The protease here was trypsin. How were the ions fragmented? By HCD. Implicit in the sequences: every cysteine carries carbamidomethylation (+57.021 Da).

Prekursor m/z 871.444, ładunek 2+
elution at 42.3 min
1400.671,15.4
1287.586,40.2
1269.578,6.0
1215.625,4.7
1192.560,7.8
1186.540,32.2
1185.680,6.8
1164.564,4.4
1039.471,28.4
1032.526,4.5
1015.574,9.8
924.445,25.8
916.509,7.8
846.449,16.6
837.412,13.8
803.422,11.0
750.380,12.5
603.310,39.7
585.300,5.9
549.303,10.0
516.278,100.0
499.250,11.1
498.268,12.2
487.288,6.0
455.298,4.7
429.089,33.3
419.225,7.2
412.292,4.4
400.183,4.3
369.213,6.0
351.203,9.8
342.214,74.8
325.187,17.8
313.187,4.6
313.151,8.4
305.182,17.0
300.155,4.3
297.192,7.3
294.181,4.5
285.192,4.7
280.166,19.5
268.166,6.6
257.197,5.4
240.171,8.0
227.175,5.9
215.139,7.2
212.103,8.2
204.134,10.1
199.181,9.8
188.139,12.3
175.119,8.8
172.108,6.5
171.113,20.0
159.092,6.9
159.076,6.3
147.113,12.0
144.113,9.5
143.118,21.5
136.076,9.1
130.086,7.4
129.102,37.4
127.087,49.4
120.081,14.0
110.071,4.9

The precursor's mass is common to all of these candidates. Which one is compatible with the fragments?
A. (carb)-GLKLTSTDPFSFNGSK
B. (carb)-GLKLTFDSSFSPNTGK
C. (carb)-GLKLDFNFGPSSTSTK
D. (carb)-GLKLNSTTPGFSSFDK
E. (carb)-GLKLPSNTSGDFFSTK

It's B: (carb)-GLKLTFDSSFSPNTGK.

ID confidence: 0.98
Assignments:
y1 +K 147.113
y2 +G 204.134
y3 +T 305.182
y4 +N 419.225
y5 +P 516.278
y6 +S 603.310
y7 +F 750.380
y8 +S 837.412
y9 +S 924.445
y10 +D 1039.471
y11 +F 1186.540
y12 +T 1287.586
y13 +L 1400.671
b3 +(carb)-GLK 342.214
b4 +L 455.298
y1-H2O 129.102
y1-NH3 130.086
y5-H2O 498.268
y5-NH3 499.250
y6-H2O 585.300
y12-H2O 1269.578
b3-NH3 325.187
internal-TG 159.076
internal-PN 212.103
internal-LT 215.139
internal-PNT 313.151
internal-SPNT 400.183
imm. F 120.081